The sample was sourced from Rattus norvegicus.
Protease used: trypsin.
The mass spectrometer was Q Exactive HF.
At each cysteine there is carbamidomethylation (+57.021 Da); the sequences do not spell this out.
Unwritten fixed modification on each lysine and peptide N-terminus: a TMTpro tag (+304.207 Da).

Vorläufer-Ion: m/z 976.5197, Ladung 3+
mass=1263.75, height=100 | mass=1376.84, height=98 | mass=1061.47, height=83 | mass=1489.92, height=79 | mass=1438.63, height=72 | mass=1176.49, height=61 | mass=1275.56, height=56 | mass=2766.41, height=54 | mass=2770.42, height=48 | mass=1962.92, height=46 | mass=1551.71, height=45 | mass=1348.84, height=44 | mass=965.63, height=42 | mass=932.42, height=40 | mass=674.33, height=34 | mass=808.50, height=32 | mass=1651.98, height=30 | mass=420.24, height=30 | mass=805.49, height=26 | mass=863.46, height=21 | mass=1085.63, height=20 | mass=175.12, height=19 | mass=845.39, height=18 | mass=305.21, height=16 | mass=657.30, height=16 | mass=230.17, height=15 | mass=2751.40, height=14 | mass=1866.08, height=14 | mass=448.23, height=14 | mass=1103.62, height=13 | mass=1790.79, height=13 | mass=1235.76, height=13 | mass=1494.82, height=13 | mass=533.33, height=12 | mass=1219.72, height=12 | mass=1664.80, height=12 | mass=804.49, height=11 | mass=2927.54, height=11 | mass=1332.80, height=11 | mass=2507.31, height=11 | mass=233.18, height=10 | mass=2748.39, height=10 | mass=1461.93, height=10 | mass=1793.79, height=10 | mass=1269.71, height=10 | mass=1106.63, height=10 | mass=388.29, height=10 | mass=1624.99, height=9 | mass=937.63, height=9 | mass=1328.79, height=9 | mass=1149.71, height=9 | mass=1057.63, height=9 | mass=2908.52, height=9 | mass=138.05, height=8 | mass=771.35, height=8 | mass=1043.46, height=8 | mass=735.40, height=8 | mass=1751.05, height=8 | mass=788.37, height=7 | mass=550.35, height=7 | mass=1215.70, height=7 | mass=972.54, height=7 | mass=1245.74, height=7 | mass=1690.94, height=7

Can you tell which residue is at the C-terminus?
R (arginine).

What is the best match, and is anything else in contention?
* DLKPSNILYVDESGNPECLR, 99%

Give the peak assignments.
175.12 → y1
305.21 → cleaved tag
420.24 → b1
448.23 → y3
533.33 → b2
657.30 → y5-NH3
674.33 → y5
771.35 → y6-NH3
788.37 → y6
845.39 → y7
932.42 → y8
937.63 → a3
965.63 → b3
1043.46 → y9-H2O
1061.47 → y9
1149.71 → b5
1176.49 → y10
1235.76 → a6
1245.74 → b6-H2O
1263.75 → b6
1275.56 → y11
1348.84 → a7
1376.84 → b7
1438.63 → y12
1461.93 → a8
1489.92 → b8
1551.71 → y13
1664.80 → y14
1962.92 → y17
2927.54 → precursor

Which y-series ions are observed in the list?
y1, y3, y5, y6, y7, y8, y9, y10, y11, y12, y13, y14 and y17.

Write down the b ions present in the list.
b1, b2, b3, b5, b6, b7 and b8.